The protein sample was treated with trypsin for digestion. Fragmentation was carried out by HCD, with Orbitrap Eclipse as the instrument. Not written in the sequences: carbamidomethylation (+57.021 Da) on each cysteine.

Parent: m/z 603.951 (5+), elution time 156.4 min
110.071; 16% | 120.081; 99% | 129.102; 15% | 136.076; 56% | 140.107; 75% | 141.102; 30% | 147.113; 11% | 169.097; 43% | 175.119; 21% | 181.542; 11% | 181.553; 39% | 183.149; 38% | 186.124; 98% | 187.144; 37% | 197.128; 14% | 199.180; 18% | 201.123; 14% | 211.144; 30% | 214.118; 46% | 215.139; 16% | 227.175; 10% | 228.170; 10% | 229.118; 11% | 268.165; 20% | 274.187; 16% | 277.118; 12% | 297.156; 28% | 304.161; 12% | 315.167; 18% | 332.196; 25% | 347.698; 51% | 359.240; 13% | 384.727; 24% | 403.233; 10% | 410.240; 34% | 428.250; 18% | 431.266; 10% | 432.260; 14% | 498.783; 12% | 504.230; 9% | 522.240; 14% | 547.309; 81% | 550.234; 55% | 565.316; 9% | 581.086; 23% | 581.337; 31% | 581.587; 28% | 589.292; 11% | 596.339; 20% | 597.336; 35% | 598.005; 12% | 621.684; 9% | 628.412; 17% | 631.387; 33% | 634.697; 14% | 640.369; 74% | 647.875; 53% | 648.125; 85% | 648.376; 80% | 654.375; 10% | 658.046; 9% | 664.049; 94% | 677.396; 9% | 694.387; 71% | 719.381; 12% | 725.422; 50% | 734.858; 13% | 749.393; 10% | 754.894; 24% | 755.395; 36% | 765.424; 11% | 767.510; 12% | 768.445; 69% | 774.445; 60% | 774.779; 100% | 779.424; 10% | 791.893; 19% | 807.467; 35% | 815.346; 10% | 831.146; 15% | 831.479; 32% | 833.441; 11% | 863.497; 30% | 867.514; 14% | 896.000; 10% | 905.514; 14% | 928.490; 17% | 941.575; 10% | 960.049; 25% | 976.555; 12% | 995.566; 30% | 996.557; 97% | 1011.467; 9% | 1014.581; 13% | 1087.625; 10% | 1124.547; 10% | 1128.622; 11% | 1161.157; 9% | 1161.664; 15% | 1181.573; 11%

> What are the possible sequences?
1) NVTLPAVFK[Propionyl]APIRPDIVNFVHTNLRK, very likely

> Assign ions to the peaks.
Imm-H: 110.071
Imm-F: 120.081
y1-H2O: 129.102
y1: 147.113
a2: 186.124
b2: 214.118
int(PAV): 268.165
b3-H2O: 297.156
b3: 315.167
y6²⁺: 384.727
int(FK[Propionyl]A): 403.233
b4-H2O: 410.240
b4: 428.250
int(VFK[Propionyl]): 431.266
b6: 596.339
y5: 631.387
y16³⁺: 640.369
y17³⁺: 664.049
b7-H2O: 677.396
y18³⁺: 725.422
y6: 768.445
y19³⁺: 774.445
y19³⁺ isotope: 774.779
y20³⁺: 807.467
y21³⁺: 831.146
y21³⁺ isotope: 831.479
y22³⁺: 863.497
y7: 867.514
y16²⁺: 960.049
y17²⁺: 995.566
y8: 1014.581
y18²⁺: 1087.625
y9: 1128.622
y19²⁺: 1161.157
y19²⁺ isotope: 1161.664

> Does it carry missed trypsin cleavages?
Yes: after R25 (1 in all).

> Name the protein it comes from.
Large ribosomal subunit protein uL4 (RPL4, P36578, Homo sapiens), residues 21 to 46.